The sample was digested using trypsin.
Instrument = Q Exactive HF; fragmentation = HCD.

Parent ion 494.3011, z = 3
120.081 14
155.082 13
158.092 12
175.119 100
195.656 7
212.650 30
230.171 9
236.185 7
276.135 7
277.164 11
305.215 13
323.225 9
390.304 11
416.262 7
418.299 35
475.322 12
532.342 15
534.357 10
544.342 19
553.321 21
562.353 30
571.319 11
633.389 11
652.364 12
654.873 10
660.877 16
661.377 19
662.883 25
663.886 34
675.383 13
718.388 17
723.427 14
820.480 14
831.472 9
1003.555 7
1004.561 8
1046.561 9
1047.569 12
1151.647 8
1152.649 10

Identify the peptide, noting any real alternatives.
(tmtpro)-IGSVPGIHQLR (99%)

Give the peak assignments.
155.082 (internal PG) | 158.092 (y1-NH3) | 175.119 (y1) | 277.164 (y4²⁺) | 305.215 (whole tag) | 390.304 (a1) | 416.262 (y3) | 418.299 (b1) | 475.322 (b2) | 534.357 (a3) | 544.342 (b3-H2O) | 553.321 (y4) | 562.353 (b3) | 723.427 (y6) | 820.480 (y7)

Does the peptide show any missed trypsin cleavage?
Count: 0.

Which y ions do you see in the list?
y1, y3, y4, y6 and y7.

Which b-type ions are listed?
b1, b2 and b3.

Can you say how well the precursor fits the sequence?
The error is -2.1 ppm, given a calculated m/z of 494.3022.